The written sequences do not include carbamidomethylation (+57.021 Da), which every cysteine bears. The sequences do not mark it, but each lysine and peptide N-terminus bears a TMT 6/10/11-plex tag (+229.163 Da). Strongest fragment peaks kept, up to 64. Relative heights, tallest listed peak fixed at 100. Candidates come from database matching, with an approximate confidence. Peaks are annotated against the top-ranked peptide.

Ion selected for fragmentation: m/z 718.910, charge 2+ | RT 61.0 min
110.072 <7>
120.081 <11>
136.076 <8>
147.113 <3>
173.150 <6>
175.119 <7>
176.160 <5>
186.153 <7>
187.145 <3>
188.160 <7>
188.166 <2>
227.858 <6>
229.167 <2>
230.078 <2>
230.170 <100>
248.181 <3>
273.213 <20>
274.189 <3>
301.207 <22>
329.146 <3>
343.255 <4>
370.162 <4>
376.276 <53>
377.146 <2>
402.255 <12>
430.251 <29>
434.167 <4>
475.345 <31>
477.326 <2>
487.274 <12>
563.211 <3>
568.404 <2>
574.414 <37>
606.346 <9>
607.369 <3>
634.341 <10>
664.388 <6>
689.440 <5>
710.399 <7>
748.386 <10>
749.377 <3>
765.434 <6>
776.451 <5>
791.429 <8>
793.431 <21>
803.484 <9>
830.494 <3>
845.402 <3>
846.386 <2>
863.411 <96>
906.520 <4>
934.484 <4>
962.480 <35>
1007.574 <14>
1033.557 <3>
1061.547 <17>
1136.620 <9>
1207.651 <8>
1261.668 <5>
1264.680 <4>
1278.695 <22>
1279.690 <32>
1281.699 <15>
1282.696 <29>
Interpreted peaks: 120.081 immonium F | 230.078 int. ND | 230.170 cleaved tag | 273.213 a1 | 301.207 b1 | 329.146 int. NDV | 376.276 y1 | 377.146 int. FND | 402.255 a2 | 430.251 b2 | 434.167 int. GFND | 475.345 y2 | 487.274 b3 | 574.414 y3 | 606.346 a4 | 634.341 b4 | 689.440 y4 | 710.399 parent-NH3^2 | 748.386 b5 | 803.484 y5 | 845.402 b6-H2O | 846.386 b6-NH3 | 863.411 b6 | 934.484 a7 | 962.480 b7 | 1007.574 y7 | 1033.557 a8 | 1061.547 b8 | 1136.620 y8
Likeliest peptide: AEGFNDVVK (0.99)
Mods: only the fixed ones
Formula: C59[13C]8H107N13[15N]2O19
Bond coverage: 8 of 8
Source protein: Glutamyl-tRNA(Gln) amidotransferase subunit A, mitochondrial (GatA, Q9VE09)
Species: Drosophila melanogaster
Observed mass: 1435.805 Da

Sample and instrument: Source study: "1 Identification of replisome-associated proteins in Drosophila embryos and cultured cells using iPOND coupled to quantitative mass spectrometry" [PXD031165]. Sample origin: Drosophila melanogaster. The digestion used trypsin. Fragmentation | HCD.